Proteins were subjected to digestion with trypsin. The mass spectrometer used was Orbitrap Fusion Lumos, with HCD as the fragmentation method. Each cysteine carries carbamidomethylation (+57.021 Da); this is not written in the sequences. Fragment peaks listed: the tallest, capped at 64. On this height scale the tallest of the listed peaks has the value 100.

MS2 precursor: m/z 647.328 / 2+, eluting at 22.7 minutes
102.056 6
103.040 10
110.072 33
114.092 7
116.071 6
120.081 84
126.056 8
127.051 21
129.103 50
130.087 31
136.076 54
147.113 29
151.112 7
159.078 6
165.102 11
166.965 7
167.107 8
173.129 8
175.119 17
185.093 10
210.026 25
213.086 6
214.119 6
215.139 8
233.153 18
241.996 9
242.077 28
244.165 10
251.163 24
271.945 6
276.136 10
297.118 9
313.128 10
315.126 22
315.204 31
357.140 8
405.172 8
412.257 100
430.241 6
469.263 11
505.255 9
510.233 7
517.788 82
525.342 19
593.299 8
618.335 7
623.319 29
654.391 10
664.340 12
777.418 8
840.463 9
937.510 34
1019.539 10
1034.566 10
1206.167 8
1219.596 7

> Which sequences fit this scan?
GSDPPWELPPAK - 0.99

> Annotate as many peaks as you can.
102.056 (imm(E)), 127.051 (b2-H2O), 129.103 (y1-H2O), 130.087 (y1-NH3), 147.113 (y1), 185.093 (int. DP-CO), 213.086 (int. DP), 242.077 (b3-H2O), 315.204 (y3), 357.140 (b4), 412.257 (y4), 469.263 (y8++), 510.233 (int. PPWE), 517.788 (y9++), 525.342 (y5), 623.319 (int. PPWEL), 654.391 (y6), 840.463 (y7), 937.510 (y8), 1034.566 (y9), 1219.596 (y11-NH3)

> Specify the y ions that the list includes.
y1, y3, y4, y5, y6, y7, y8 and y9.